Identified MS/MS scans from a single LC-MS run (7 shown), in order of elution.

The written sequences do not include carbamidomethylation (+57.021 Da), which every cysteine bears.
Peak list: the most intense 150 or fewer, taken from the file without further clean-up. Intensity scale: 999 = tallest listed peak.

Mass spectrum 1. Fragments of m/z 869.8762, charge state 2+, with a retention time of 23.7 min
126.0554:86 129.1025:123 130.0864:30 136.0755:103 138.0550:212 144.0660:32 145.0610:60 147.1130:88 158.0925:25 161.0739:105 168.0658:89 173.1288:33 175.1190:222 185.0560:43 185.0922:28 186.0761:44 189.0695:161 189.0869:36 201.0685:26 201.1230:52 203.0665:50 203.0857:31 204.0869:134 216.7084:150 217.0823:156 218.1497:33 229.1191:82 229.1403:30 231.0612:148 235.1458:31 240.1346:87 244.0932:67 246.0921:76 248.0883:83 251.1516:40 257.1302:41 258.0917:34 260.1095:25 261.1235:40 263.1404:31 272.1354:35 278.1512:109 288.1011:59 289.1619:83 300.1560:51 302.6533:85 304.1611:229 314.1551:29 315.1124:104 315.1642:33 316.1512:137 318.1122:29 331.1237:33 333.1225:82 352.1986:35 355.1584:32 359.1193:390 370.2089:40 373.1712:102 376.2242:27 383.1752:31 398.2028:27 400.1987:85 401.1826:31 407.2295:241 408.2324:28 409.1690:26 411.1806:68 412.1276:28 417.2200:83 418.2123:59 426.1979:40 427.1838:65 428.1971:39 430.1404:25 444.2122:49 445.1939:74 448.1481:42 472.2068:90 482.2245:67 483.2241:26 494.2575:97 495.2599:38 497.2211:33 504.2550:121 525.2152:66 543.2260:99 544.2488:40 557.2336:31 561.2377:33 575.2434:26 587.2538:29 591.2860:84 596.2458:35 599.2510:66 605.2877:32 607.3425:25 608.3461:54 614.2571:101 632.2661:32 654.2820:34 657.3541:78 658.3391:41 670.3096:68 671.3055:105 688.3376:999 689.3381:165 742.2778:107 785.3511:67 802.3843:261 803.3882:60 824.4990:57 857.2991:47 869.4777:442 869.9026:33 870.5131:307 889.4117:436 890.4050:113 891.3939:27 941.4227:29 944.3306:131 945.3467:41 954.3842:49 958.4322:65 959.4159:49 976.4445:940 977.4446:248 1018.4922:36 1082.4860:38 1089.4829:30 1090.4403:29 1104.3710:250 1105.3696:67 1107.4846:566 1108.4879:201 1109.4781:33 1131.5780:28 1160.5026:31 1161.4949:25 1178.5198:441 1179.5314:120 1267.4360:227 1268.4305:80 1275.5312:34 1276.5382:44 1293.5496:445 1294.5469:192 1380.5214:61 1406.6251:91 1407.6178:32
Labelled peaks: 175.1190 is y1+, 289.1619 is y2+, 417.2200 is y3+, 504.2550 is y4+, 591.2860 is y5+, 688.3376 is y6+, 802.3843 is y7+, 889.4117 is y8+, 976.4445 is y9+, 1107.4846 is y10+, 1178.5198 is y11+, 1293.5496 is y12+, 1406.6251 is y13+, 189.0695 is b2+, 246.0921 is b3+, 333.1225 is b4+, 561.2377 is b6+, 632.2661 is b7+, 158.0925 is y1-NH3+, 272.1354 is y2-NH3+, 671.3055 is y6-NH3+, 785.3511 is y7-NH3+, 958.4322 is y9-H2O+, 959.4159 is y9-NH3+, 1089.4829 is y10-H2O+, 1160.5026 is y11-H2O+, 1275.5312 is y12-H2O+, 315.1124 is b4-H2O+, 428.1971 is b5-H2O+, 543.2260 is b6-H2O+, 614.2571 is b7-H2O+, 161.0739 is a2+, 145.0610 is int(GS), 173.1288 is int(SL-CO), 185.0922 is int(PS), 201.1230 is int(SL), 203.0857 is int(AM), 229.1191 is int(LD), 300.1560 is int(LDA), 316.1512 is int(SLD), 318.1122 is int(DAM), 373.1712 is int(GSLD), 689.3381 is y6+ 13C, 803.3882 is y7+ 13C, 977.4446 is y9+ 13C, 1108.4879 is y10+ 13C, 1179.5314 is y11+ 13C, 1276.5382 is y12-H2O+ 13C, 1294.5469 is y12+ 13C, 1407.6178 is y13+ 13C
Proposed peptide: GMGSLDAMSSNPSSQNR
Match probability: 0.99
Alternative assignments: -

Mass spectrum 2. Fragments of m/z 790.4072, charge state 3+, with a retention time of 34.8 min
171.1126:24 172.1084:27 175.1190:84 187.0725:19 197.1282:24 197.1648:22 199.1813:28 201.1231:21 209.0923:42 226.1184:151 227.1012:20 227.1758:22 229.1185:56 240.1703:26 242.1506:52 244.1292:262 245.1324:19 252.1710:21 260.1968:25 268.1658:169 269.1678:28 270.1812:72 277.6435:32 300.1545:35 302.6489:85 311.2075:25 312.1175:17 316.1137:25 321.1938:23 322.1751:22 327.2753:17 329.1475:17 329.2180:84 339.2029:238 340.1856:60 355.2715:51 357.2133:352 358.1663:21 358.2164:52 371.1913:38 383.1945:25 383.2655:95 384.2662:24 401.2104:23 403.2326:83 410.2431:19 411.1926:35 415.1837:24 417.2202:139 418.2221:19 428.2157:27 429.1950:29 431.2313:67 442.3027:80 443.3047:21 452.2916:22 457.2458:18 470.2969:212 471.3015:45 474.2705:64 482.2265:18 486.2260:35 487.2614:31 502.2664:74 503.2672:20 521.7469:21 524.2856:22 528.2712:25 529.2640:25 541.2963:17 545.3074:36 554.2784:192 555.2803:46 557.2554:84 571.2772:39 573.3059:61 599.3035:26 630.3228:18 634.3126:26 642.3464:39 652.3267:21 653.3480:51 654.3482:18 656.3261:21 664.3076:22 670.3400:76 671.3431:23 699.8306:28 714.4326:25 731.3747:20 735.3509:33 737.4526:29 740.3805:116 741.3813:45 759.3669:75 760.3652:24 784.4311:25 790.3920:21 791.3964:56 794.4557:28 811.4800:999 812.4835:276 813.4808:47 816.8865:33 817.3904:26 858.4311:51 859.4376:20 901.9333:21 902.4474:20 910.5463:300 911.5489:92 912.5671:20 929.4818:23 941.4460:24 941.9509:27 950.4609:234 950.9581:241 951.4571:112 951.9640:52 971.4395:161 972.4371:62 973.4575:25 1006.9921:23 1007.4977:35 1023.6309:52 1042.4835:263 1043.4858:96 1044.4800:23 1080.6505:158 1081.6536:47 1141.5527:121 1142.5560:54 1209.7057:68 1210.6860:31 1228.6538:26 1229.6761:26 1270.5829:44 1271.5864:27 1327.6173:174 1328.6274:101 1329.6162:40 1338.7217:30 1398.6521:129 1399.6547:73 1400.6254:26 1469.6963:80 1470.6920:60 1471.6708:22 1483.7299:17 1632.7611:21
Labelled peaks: 175.1190 is y1+, 417.2202 is y4+, 554.2784 is y5+, 277.6435 is y5++, 653.3480 is y6+, 740.3805 is y7+, 971.4395 is y9+, 486.2260 is y9++, 1042.4835 is y10+, 521.7469 is y10++, 1141.5527 is y11+, 571.2772 is y11++, 1327.6173 is y13+, 664.3076 is y13++, 1398.6521 is y14+, 699.8306 is y14++, 1469.6963 is y15+, 735.3509 is y15++, 1632.7611 is y16+, 816.8865 is y16++, 901.9333 is y18++, 950.4609 is y19++, 244.1292 is b2+, 357.2133 is b3+, 470.2969 is b4+, 737.4526 is b7+, 1228.6538 is b12+, 941.4460 is y19-H2O++, 226.1184 is b2-H2O+, 227.1012 is b2-NH3+, 339.2029 is b3-H2O+, 340.1856 is b3-NH3+, 452.2916 is b4-H2O+, 329.2180 is a3+, 442.3027 is a4+, 171.1126 is int(GL), 187.0725 is int(GE), 199.1813 is int(II-CO), 201.1231 is int(EV-CO), 227.1758 is int(II), 229.1185 is int(EV), 268.1658 is int(IPG), 300.1545 is int(EVA), 329.1475 is int(AAGE), 355.2715 is int(KII), 431.2313 is int(PGLY), 502.2664 is int(PGLYA), 573.3059 is int(PGLYAA), 245.1324 is b2+ 13C, 269.1678 is int(IPG) 13C, 358.2164 is b3+ 13C, 418.2221 is y4+ 13C, 443.3047 is a4+ 13C, 471.3015 is b4+ 13C, 503.2672 is int(PGLYA) 13C, 555.2803 is y5+ 13C, 654.3482 is y6+ 13C, 741.3813 is y7+ 13C, 817.3904 is y16++ 13C, 941.9509 is y19-H2O++ 13C, 950.9581 is y19++ 13C, 951.4571 is y19++ 13C2, 951.9640 is y19++ 13C3, 972.4371 is y9+ 13C, 1043.4858 is y10+ 13C, 1044.4800 is y10+ 13C2, 1142.5560 is y11+ 13C, 1328.6274 is y13+ 13C, 1399.6547 is y14+ 13C, 1470.6920 is y15+ 13C
Proposed peptide: DKIIPGLYAAGEVACASVHGANR
Match probability: 0.99
Alternative assignments: -

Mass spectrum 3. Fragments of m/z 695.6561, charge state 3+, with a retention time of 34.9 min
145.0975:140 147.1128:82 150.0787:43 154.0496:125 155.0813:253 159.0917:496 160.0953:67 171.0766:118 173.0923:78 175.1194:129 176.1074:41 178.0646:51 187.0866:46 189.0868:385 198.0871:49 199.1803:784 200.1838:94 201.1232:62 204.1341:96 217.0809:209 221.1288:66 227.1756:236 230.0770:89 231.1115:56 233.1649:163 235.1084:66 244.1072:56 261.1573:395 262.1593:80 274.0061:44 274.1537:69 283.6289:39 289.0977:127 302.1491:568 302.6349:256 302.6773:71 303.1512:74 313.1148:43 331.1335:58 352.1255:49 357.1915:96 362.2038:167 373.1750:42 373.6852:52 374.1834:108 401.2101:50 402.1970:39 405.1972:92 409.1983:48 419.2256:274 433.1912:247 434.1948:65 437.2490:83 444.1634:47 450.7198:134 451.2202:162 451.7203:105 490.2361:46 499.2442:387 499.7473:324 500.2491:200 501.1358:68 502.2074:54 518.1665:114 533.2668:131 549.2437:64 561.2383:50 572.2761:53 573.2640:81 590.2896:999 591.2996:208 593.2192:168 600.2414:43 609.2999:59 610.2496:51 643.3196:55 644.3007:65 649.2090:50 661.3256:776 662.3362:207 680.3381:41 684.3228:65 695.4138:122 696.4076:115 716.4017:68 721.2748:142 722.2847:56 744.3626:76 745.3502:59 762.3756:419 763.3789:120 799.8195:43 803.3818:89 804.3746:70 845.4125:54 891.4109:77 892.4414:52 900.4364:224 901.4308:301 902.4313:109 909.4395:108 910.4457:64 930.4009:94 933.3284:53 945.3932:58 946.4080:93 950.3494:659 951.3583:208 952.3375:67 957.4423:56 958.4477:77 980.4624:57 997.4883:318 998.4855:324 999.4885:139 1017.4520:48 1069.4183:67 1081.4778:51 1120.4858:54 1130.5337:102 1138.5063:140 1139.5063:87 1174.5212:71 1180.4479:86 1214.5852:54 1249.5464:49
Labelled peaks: 147.1128 is y1+, 204.1341 is y2+, 261.1573 is y3+, 362.2038 is y4+, 419.2256 is y5+, 533.2668 is y6+, 590.2896 is y7+, 661.3256 is y8+, 762.3756 is y9+, 909.4395 is y10+, 1138.5063 is y13+, 227.1756 is b2+, 173.0923 is y4-NH3++, 401.2101 is y5-H2O+, 402.1970 is y5-NH3+, 572.2761 is y7-H2O+, 573.2640 is y7-NH3+, 643.3196 is y8-H2O+, 644.3007 is y8-NH3+, 744.3626 is y9-H2O+, 745.3502 is y9-NH3+, 373.1750 is y9-NH3++, 1249.5464 is y14-NH3+, 199.1803 is a2+, 230.0770 is int(GGD), 302.1491 is int(PGF), 433.1912 is int(PGFM), 593.2192 is int(PGFMC), 721.2748 is int(PGFMCQ), 200.1838 is a2+ 13C, 262.1593 is y3+ 13C, 303.1512 is int(PGF) 13C, 434.1948 is int(PGFM) 13C, 722.2847 is int(PGFMCQ) 13C, 763.3789 is y9+ 13C, 910.4457 is y10+ 13C, 1139.5063 is y13+ 13C
Proposed peptide: IIPGFMCQGGDFTAGNGTGGK
Match probability: 0.99
Alternative assignments: -

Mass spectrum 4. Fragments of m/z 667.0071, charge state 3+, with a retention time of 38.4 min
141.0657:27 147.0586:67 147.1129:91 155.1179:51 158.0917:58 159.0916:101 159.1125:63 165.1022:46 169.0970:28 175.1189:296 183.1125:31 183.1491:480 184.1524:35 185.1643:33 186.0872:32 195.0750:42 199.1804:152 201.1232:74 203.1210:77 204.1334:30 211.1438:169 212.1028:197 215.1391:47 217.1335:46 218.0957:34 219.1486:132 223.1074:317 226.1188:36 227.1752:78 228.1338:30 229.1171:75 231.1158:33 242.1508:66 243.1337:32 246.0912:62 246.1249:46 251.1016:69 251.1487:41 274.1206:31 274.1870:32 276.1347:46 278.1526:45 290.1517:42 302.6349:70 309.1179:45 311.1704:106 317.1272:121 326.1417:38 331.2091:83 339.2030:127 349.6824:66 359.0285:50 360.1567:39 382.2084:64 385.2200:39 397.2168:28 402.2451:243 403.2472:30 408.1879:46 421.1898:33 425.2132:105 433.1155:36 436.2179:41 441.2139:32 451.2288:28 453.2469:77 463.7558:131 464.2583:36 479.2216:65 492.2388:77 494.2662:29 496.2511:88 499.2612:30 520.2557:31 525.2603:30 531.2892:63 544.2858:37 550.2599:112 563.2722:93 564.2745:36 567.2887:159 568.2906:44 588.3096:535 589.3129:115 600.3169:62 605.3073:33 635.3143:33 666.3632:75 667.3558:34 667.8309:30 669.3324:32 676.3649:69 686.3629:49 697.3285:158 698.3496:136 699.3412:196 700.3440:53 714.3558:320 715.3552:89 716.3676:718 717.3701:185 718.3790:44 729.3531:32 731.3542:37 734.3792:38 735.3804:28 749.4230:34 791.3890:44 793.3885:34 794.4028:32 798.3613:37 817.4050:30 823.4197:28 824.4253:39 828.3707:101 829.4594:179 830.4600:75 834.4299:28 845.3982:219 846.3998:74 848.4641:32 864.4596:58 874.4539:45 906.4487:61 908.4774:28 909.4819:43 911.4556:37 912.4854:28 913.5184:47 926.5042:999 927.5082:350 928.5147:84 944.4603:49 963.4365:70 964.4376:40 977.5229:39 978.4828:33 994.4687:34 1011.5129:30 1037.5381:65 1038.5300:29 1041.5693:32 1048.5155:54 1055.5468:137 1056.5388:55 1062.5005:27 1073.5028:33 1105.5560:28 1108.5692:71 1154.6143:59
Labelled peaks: 175.1189 is y1+, 274.1870 is y2+, 331.2091 is y3+, 402.2451 is y4+, 531.2892 is y5+, 588.3096 is y6+, 716.3676 is y7+, 829.4594 is y8+, 926.5042 is y9+, 463.7558 is y9++, 1055.5468 is y10+, 1154.6143 is y11+, 212.1028 is b2+, 326.1417 is b3+, 425.2132 is b4+, 496.2511 is b5+, 567.2887 is b6+, 714.3558 is b7+, 845.3982 is b8+, 944.4603 is b9+, 1073.5028 is b10+, 158.0917 is y1-NH3+, 385.2200 is y4-NH3+, 699.3412 is y7-NH3+, 349.6824 is y7-H2O++, 909.4819 is y9-NH3+, 1037.5381 is y10-H2O+, 195.0750 is b2-NH3+, 309.1179 is b3-NH3+, 408.1879 is b4-NH3+, 479.2216 is b5-NH3+, 550.2599 is b6-NH3+, 697.3285 is b7-NH3+, 828.3707 is b8-NH3+, 397.2168 is a4+, 686.3629 is a7+, 817.4050 is a8+, 183.1491 is int(PI-CO), 186.0872 is int(QG), 201.1232 is int(VE-CO), 203.1210 is int(MV-CO), 211.1438 is int(PI), 228.1338 is int(AGV), 229.1171 is int(VE), 231.1158 is int(MV), 242.1508 is int(IQ), 290.1517 is int(AAF), 311.1704 is int(PNV), 339.2030 is int(PIQ), 360.1567 is int(MVE), 382.2084 is int(PNVA), 421.1898 is int(AAFM), 453.2469 is int(PNVAA), 600.3169 is int(PNVAAF), 184.1524 is int(PI-CO) 13C, 403.2472 is y4+ 13C, 464.2583 is y9++ 13C, 568.2906 is b6+ 13C, 589.3129 is y6+ 13C, 700.3440 is y7-NH3+ 13C, 715.3552 is b7+ 13C, 717.3701 is y7+ 13C, 718.3790 is y7+ 13C2, 830.4600 is y8+ 13C, 846.3998 is b8+ 13C, 927.5082 is y9+ 13C, 928.5147 is y9+ 13C2
Proposed peptide: NPNVAAFMVEPIQGEAGVR
Match probability: 0.99
Alternative assignments: -

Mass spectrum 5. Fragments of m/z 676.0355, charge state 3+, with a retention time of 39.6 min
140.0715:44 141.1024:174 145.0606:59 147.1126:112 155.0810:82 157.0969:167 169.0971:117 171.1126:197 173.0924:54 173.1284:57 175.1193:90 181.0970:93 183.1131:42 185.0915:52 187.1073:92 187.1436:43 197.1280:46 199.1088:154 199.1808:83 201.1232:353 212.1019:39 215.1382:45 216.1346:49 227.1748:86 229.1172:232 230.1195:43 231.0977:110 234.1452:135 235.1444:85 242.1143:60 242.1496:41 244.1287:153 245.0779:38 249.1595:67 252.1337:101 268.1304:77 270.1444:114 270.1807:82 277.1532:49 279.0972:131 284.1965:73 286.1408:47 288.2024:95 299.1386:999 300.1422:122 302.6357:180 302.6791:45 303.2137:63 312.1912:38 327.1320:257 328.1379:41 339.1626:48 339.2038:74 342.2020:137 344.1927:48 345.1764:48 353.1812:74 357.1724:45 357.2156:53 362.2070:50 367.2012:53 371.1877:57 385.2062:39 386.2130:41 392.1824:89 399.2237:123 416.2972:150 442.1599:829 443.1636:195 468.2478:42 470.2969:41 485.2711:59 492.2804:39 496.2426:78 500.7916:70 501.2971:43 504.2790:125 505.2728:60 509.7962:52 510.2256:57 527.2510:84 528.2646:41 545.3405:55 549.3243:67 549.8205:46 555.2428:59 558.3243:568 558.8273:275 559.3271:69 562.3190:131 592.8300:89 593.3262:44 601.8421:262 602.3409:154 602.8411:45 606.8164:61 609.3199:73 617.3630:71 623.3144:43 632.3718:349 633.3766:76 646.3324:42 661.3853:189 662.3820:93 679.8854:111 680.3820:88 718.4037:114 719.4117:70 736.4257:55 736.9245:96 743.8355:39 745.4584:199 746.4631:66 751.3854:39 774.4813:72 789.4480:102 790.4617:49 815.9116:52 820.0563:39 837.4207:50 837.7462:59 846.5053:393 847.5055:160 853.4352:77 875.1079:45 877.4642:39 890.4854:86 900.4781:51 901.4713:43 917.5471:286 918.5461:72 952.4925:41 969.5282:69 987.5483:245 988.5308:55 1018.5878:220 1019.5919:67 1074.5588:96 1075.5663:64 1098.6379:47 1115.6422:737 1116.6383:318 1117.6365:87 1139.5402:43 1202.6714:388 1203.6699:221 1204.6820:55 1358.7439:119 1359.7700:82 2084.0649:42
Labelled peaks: 147.1126 is y1+, 303.2137 is y2+, 416.2972 is y3+, 545.3405 is y4+, 632.3718 is y5+, 745.4584 is y6+, 846.5053 is y7+, 917.5471 is y8+, 1018.5878 is y9+, 509.7962 is y9++, 1115.6422 is y10+, 558.3243 is y10++, 1202.6714 is y11+, 601.8421 is y11++, 679.8854 is y13++, 736.4257 is y14++, 327.1320 is b2+, 442.1599 is b3+, 555.2428 is b4+, 500.7916 is y9-H2O++, 549.3243 is y10-H2O++, 592.8300 is y11-H2O++, 299.1386 is a2+, 527.2510 is a4+, 155.0810 is int(TA-H2O), 157.0969 is int(GV), 169.0971 is int(VS-H2O), 171.1126 is int(LG), 173.0924 is int(TA), 173.1284 is int(LS-CO), 181.0970 is int(PT-H2O), 183.1131 is int(LS-H2O), 185.0915 is int(SP), 187.1073 is int(VS), 187.1436 is int(TL-CO), 197.1280 is int(TL-H2O), 199.1088 is int(PT), 199.1808 is int(IL-CO), 201.1232 is int(LS), 215.1382 is int(TL), 227.1748 is int(IL), 229.1172 is int(DI), 244.1287 is int(GVS), 252.1337 is int(PTA-H2O), 268.1304 is int(SPT-H2O), 270.1444 is int(PTA), 270.1807 is int(LGV), 279.0972 is int(YD), 284.1965 is int(ILG), 286.1408 is int(SPT), 342.2020 is int(DIL), 357.2156 is int(LGVS), 385.2062 is int(VSPT), 392.1824 is int(YDI), 399.2237 is int(DILG), 230.1195 is int(DI) 13C, 300.1422 is a2+ 13C, 328.1379 is b2+ 13C, 443.1636 is b3+ 13C, 501.2971 is y9-H2O++ 13C, 558.8273 is y10++ 13C, 559.3271 is y10++ 13C2, 593.3262 is y11-H2O++ 13C, 602.3409 is y11++ 13C, 602.8411 is y11++ 13C2, 633.3766 is y5+ 13C, 680.3820 is y13++ 13C, 736.9245 is y14++ 13C, 746.4631 is y6+ 13C, 847.5055 is y7+ 13C, 918.5461 is y8+ 13C, 1019.5919 is y9+ 13C, 1116.6383 is y10+ 13C, 1117.6365 is y10+ 13C2, 1203.6699 is y11+ 13C, 1204.6820 is y11+ 13C2
Proposed peptide: YYDILGVSPTATLSEIRK
Match probability: 0.99
Alternative assignments: -

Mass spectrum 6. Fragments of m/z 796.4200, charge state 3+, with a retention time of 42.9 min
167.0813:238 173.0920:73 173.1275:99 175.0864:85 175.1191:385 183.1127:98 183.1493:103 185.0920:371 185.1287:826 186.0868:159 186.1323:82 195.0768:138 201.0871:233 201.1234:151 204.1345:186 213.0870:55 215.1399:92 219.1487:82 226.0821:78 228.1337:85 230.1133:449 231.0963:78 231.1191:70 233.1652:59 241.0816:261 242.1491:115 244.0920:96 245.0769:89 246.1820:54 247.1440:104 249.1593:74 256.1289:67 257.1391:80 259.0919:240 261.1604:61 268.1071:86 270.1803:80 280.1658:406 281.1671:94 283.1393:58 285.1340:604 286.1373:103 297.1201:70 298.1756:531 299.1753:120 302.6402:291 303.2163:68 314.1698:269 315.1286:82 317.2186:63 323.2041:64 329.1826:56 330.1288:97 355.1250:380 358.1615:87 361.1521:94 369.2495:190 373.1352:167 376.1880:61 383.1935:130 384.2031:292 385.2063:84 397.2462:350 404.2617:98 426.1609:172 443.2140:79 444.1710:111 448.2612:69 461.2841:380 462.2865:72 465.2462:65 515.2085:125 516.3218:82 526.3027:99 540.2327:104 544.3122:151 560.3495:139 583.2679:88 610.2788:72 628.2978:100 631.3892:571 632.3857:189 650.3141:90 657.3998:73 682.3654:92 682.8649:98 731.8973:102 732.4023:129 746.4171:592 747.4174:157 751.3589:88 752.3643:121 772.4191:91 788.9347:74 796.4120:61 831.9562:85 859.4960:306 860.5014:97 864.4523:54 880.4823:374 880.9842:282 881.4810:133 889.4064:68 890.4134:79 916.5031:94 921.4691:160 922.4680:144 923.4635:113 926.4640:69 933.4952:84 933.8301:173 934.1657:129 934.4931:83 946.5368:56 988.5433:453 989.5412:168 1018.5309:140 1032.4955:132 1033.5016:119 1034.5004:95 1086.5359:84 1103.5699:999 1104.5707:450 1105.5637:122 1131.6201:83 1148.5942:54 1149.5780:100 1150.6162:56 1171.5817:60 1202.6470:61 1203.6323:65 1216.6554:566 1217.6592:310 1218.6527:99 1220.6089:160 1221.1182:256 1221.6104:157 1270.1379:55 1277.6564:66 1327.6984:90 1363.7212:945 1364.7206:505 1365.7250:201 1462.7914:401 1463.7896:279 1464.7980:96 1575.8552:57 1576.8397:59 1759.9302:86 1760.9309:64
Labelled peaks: 175.1191 is y1+, 303.2163 is y2+, 404.2617 is y3+, 461.2841 is y4+, 560.3495 is y5+, 631.3892 is y6+, 746.4171 is y7+, 859.4960 is y8+, 988.5433 is y9+, 1103.5699 is y10+, 1216.6554 is y11+, 1363.7212 is y12+, 682.3654 is y12++, 1462.7914 is y13+, 731.8973 is y13++, 831.9562 is y15++, 880.4823 is y16++, 185.1287 is b2+, 314.1698 is b3+, 443.2140 is b4+, 628.2978 is b6+, 1086.5359 is y10-NH3+, 540.2327 is b5-NH3+, 610.2788 is b6-H2O+, 167.0813 is int(PS-H2O), 173.0920 is int(AE-CO), 173.1275 is int(SI-CO), 183.1127 is int(SI-H2O), 185.0920 is int(PS), 186.0868 is int(NA), 201.0871 is int(AE), 201.1234 is int(SI), 219.1487 is int(VF-CO), 226.0821 is int(EN-H2O), 228.1337 is int(AVG), 231.0963 is int(EE-CO), 233.1652 is int(FI-CO), 241.0816 is int(EE-H2O), 244.0920 is int(EN), 245.0769 is int(DE), 247.1440 is int(VF), 256.1289 is int(APS), 259.0919 is int(EE), 261.1604 is int(FI), 280.1658 is int(PSI-H2O), 283.1393 is int(NAP), 286.1373 is int(DAV), 297.1201 is int(ENA-H2O), 298.1756 is int(PSI), 315.1286 is int(ENA), 329.1826 is int(AVGT), 330.1288 is int(AEE), 355.1250 is int(EEN-H2O), 358.1615 is int(IDE), 373.1352 is int(EEN), 376.1880 is int(FID), 397.2462 is int(PSIV), 444.1710 is int(AEEN), 544.3122 is int(PSIVF), 657.3998 is int(PSIVFI), 186.1323 is b2+ 13C, 281.1671 is int(PSI-H2O) 13C, 462.2865 is y4+ 13C, 682.8649 is y12++ 13C, 747.4174 is y7+ 13C, 860.5014 is y8+ 13C, 880.9842 is y16++ 13C, 881.4810 is y16++ 13C2, 989.5412 is y9+ 13C, 1217.6592 is y11+ 13C, 1218.6527 is y11+ 13C2, 1364.7206 is y12+ 13C, 1365.7250 is y12+ 13C2, 1463.7896 is y13+ 13C, 1464.7980 is y13+ 13C2
Proposed peptide: LAEENAPSIVFIDEIDAVGTKR
Match probability: 0.99
Alternative assignments: -
Likely interfering peptide: LQFQEITPFEALR, charge 2, m/z 796.43; its peaks: 242.1491 is b2+, 732.4023 is y6+, 946.5368 is y8+, 1104.5707 is b9+, 1203.6323 is y10+

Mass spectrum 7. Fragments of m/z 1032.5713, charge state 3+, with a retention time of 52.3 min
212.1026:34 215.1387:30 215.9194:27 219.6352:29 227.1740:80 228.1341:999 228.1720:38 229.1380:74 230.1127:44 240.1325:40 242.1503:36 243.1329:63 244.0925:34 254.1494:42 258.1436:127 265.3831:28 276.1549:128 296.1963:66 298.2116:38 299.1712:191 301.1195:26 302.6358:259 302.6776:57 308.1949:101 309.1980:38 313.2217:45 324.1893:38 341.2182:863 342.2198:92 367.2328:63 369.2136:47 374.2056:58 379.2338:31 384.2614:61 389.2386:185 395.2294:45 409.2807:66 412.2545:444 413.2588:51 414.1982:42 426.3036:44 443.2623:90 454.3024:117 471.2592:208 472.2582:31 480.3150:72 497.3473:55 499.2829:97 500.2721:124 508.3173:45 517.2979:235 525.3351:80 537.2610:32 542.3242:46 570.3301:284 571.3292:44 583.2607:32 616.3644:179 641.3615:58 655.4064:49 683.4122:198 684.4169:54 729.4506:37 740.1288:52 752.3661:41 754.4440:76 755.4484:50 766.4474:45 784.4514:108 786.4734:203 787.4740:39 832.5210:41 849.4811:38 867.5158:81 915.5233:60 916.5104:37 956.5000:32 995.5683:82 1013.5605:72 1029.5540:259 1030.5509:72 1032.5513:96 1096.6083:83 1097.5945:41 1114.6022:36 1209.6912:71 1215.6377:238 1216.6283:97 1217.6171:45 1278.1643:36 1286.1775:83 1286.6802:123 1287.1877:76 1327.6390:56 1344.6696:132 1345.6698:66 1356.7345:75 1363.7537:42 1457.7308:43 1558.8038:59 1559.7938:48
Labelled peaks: 276.1549 is y2+, 389.2386 is y3+, 517.2979 is y4+, 616.3644 is y5+, 729.4506 is y6+, 786.4734 is y7+, 915.5233 is y8+, 1029.5540 is y9+, 1215.6377 is y10+, 1344.6696 is y11+, 1558.8038 is y13+, 1286.1775 is y22++, 228.1341 is b2+, 341.2182 is b3+, 454.3024 is b4+, 525.3351 is b5+, 832.5210 is b8+, 258.1436 is y2-H2O+, 499.2829 is y4-H2O+, 500.2721 is y4-NH3+, 1327.6390 is y11-NH3+, 324.1893 is b3-NH3+, 508.3173 is b5-NH3+, 313.2217 is a3+, 426.3036 is a4+, 497.3473 is a5+, 212.1026 is int(TQ-H2O), 215.1387 is int(LT), 227.1740 is int(LI), 230.1127 is int(TQ), 242.1503 is int(QL), 243.1329 is int(LE), 244.0925 is int(NE), 298.2116 is int(LIA), 308.1949 is int(PPL), 374.2056 is int(PLY), 379.2338 is int(IAPP), 412.2545 is int(NLIA), 414.1982 is int(NEGL), 471.2592 is int(PPLY), 570.3301 is int(PPLYV), 683.4122 is int(PPLYVL), 229.1380 is b2+ 13C, 309.1980 is int(PPL) 13C, 342.2198 is b3+ 13C, 413.2588 is int(NLIA) 13C, 472.2582 is int(PPLY) 13C, 571.3292 is int(PPLYV) 13C, 684.4169 is int(PPLYVL) 13C, 787.4740 is y7+ 13C, 1030.5509 is y9+ 13C, 1286.6802 is y22++ 13C, 1287.1877 is y22++ 13C2, 1345.6698 is y11+ 13C, 1559.7938 is y13+ 13C
Proposed peptide: INLIAPPLYVLTTQTLEWNEGLVQLEK
Match probability: 0.99
Alternative assignments: -

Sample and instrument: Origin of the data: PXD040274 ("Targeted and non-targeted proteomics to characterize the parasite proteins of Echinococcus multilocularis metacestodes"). The specimen is from Echinococcus multilocularis. The sample: material: metacestode vesicle tissue; method: nanoLC C18, Q Exactive, data-dependent label-free. Protease for the digest: trypsin. Fragment ions were generated by HCD.